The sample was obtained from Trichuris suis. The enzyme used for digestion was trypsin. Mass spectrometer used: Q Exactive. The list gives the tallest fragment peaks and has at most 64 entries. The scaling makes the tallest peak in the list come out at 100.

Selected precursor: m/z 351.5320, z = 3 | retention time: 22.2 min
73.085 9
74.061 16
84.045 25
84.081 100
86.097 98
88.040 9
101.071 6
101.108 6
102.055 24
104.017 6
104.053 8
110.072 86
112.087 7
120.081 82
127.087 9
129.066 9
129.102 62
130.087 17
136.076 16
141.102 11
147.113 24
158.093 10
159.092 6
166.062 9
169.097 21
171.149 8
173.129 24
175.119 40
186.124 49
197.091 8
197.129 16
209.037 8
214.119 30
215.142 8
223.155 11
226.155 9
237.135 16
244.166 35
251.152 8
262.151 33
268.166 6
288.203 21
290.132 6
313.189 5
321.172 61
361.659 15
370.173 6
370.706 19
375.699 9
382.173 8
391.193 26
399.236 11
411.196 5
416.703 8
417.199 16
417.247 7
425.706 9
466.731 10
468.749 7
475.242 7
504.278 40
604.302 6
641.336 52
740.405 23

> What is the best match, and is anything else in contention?
VNVVHIESR
Est. probability: 0.99

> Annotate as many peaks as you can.
86.097 immonium L/I, 110.072 immonium H, 321.172 y(5) 2+, 641.336 y(5), 186.124 a(2), 175.119 y(1), 504.278 y(4), 262.151 y(2), 214.119 b(2), 391.193 y(3), 84.045 immonium E-H2O, 102.055 immonium E, 740.405 y(6), 370.706 y(6) 2+, 237.135 internal VH, 223.155 internal HI-CO, 158.093 y(1)-NH3, 197.091 b(2)-NH3, 251.152 internal HI, 112.087 immonium R-NH3, 468.749 y(8)-NH3 2+, 313.189 b(3)

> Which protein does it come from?
phenylalanine 4-monooxygenase (M514_07318, A0A085NFT6), residues 143 to 151; it is shared, with other genes numbering 1.

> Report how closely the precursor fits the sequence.
Error -3.1 ppm vs. calculated m/z 351.5331.

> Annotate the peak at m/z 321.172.
The ion at m/z 321.172 is y(5) 2+, corresponding to the last 5 residues (HIESR), charge 2+.